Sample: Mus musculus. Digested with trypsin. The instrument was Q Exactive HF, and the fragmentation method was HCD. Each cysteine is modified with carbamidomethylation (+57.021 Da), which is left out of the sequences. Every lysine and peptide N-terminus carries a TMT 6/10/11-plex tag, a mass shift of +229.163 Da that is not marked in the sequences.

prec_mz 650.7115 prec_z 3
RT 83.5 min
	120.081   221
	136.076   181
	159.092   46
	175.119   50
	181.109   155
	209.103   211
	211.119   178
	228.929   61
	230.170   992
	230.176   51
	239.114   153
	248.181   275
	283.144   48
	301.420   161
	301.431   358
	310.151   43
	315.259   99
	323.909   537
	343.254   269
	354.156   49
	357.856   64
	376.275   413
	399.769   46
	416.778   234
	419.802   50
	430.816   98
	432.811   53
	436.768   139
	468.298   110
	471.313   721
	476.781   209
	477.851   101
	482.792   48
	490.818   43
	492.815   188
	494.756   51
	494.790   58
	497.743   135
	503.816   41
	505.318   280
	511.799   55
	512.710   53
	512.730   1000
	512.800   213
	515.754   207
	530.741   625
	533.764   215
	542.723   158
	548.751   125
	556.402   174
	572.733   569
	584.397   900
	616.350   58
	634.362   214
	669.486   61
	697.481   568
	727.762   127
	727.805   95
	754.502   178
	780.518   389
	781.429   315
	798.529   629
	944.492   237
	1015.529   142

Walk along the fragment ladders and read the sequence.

The precursor at m/z 650.7115, charge 3+, has a neutral mass of 1949.113 Da.

Reading the y ions from the C-terminus, with water plus a proton (19.018) as the start:
y1 376.275: +357.257 = K(+229.16)
y2 505.318: +129.043 = E
y3 634.362: +129.044 = E
y4 781.429: +147.067 = F
y5 944.492: +163.063 = Y
y6 1015.529: +71.037 = A
From the end of the y ladder to the whole peptide (MH+): 934.59 = a gap that this step does not resolve

b ladder as read from the N-terminus, with a proton (1.007) as the base:
b1 343.254: +342.247 = L/I with the terminal +229.16
b2 471.313: +128.059 = Q
b3 584.397: +113.084 = L/I
b4 697.481: +113.084 = L/I
b5 798.529: +101.048 = T

Between the cleavages of b 798.529 and y 1015.529, by the precursor mass: 137.07 = H

The matched sequence, LQLITHAYFEEK, has a theoretical mass of 1949.103 Da. Note that the steps do not separate L from I.

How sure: very high, 99%
Fragment ions:
* 120.081 = imm(F)
* 136.076 = imm(Y)
* 181.109 = internal-HA-CO
* 209.103 = internal-HA
* 211.119 = internal-TH-CO
* 230.170 = whole tag
* 239.114 = internal-TH
* 310.151 = internal-THA
* 315.259 = a1
* 343.254 = b1
* 376.275 = y1
* 468.298 = b6(2+)
* 471.313 = b2
* 503.816 = b7(2+)
* 505.318 = y2
* 556.402 = a3
* 584.397 = b3
* 616.350 = y3-H2O
* 634.362 = y3
* 669.486 = a4
* 697.481 = b4
* 780.518 = b5-H2O
* 781.429 = y4
* 798.529 = b5
* 944.492 = y5
* 1015.529 = y6